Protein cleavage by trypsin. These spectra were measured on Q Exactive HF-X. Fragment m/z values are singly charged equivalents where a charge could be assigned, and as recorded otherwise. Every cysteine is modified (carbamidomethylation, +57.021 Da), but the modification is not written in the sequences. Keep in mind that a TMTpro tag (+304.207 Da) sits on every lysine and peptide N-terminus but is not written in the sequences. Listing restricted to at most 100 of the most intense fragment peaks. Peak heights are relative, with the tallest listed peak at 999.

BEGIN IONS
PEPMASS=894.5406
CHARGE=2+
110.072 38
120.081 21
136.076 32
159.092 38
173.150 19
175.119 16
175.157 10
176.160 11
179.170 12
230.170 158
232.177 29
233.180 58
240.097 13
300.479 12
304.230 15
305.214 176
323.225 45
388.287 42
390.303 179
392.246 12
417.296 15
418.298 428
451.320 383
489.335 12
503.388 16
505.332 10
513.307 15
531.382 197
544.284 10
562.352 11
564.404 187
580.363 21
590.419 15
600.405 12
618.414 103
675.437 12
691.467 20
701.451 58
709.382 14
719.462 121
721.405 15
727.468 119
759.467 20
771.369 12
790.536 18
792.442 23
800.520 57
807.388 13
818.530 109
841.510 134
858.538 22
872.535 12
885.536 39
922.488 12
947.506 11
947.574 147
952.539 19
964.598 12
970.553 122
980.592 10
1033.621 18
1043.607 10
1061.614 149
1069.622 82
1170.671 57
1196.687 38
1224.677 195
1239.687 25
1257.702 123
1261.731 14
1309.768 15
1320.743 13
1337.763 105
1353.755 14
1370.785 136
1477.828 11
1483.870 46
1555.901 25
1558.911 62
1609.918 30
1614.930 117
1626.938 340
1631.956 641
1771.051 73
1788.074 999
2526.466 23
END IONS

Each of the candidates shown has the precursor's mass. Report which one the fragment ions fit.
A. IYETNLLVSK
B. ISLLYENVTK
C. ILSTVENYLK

Answer: C

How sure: 99%
Assigned peaks:
- imm. Y, 136.08
- tag ion, 305.21
- a1, 390.30
- b1, 418.30
- y1, 451.32
- a2, 503.39
- b2, 531.38
- y2, 564.40
- a3, 590.42
- b3-H2O, 600.41
- b3, 618.41
- a4, 691.47
- b4-H2O, 701.45
- b4, 719.46
- y3, 727.47
- a5, 790.54
- b5-H2O, 800.52
- b5, 818.53
- y4, 841.51
- precursor-H2O 2+, 885.54
- b6, 947.57
- y5-H2O, 952.54
- y5, 970.55
- a7, 1033.62
- b7-H2O, 1043.61
- b7, 1061.61
- y6, 1069.62
- y7, 1170.67
- a8, 1196.69
- b8, 1224.68
- y8-H2O, 1239.69
- y8, 1257.70
- a9, 1309.77
- b9-NH3, 1320.74
- b9, 1337.76
- y9-NH3, 1353.76
- y9, 1370.79
- precursor, 1788.07